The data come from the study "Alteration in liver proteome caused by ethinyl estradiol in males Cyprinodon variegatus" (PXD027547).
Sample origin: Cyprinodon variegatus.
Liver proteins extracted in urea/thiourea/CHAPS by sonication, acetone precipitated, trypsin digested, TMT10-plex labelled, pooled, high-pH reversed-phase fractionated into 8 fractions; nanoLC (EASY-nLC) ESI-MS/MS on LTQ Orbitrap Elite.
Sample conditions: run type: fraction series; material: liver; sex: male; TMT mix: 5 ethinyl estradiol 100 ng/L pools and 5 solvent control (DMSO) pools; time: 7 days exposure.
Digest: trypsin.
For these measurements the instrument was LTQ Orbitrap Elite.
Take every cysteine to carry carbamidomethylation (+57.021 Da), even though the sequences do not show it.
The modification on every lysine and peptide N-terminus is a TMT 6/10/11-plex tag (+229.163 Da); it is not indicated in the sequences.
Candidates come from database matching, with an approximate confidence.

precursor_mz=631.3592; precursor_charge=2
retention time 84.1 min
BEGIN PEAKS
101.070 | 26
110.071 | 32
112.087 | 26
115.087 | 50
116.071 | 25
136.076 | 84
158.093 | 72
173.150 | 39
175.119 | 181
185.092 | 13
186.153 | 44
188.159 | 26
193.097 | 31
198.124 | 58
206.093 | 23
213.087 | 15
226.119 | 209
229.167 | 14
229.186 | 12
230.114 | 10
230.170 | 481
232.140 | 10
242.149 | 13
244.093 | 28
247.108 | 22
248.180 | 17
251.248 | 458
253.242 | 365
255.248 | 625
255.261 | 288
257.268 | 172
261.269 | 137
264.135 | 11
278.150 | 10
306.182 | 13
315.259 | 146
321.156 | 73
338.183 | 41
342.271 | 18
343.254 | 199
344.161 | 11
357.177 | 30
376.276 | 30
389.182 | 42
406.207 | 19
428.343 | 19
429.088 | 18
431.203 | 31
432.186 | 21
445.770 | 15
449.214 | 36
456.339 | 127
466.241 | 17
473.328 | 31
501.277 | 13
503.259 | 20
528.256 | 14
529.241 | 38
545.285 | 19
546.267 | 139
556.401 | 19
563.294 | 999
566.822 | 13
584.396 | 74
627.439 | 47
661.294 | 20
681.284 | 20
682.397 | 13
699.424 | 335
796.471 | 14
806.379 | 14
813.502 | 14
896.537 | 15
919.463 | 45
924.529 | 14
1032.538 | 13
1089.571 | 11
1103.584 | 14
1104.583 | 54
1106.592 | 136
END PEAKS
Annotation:
* 563.294 = y4
* 230.170 = cleaved tag
* 699.424 = b4
* 226.119 = internal-PQ
* 343.254 = b1
* 175.119 = y1
* 315.259 = a1
* 546.267 = y4-NH3
* 456.339 = b2
* 136.076 = immonium Y
* 584.396 = b3
* 321.156 = y2-NH3
* 158.093 = y1-NH3
* 198.124 = internal-PQ-CO
* 919.463 = y7
* 389.182 = internal-PQY
* 338.183 = y2
* 449.214 = y3-NH3
* 357.177 = internal-IQD
* 244.093 = internal-QD
* 112.087 = immonium R-NH3
* 101.070 = immonium Q
* 661.294 = y5-NH3
* 556.401 = a3
* 545.285 = y4-H2O
* 428.343 = a2
* 466.241 = y3
* 896.537 = a6
* 213.087 = internal-DP
* 924.529 = b6
* 806.379 = y6
* 796.471 = b5
* 185.092 = internal-DP-CO
* 682.397 = b4-NH3
* 242.149 = internal-IQ
Peptide call: IIQDPQYR, probability 0.99
Precursor error: +0.7 ppm | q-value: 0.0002 | Protein match: Amylo-alpha-1, 6-glucosidase, 4-alpha-glucanotransferase a (A0A3Q2DR60) | Taxon: Cyprinodon variegatus | Precursor neutral mass: 1260.704 Da | Residues whose order the peaks leave open: none